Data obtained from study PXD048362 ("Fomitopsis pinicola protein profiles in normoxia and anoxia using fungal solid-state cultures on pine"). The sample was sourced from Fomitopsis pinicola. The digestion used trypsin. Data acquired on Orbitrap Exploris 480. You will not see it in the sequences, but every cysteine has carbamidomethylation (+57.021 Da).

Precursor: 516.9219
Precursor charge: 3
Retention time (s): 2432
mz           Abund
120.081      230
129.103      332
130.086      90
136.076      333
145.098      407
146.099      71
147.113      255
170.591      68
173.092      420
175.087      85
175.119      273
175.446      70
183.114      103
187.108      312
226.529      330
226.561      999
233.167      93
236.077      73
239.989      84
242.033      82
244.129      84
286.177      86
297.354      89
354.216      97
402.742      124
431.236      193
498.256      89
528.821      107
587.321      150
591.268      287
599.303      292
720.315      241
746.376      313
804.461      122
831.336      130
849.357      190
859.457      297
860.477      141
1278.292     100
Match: DKMLVIEECANAR, 99%
PTMs: only the fixed ones; Monoisotopic mass: 1547.7436 Da; Error: +0.2 ppm; Share of listed intensity explained: 20%; Bond coverage: 7 of 12; Stretches of unproven order: D1-K2, M3-V5, A10-A12
Peak labels: 175.12 [y1], 244.13 [b2], 431.24 [y4], 587.32 [b5], 591.27 [y5], 720.32 [y6], 831.34 [y7-H2O], 849.36 [y7]
Apparently also in the isolation window: TALFTSTYK [z=2] - 147.11 [y1], 173.09 [b2], 286.18 [b3], 498.26 [y4], 599.30 [y5], 746.38 [y6], 859.46 [y7]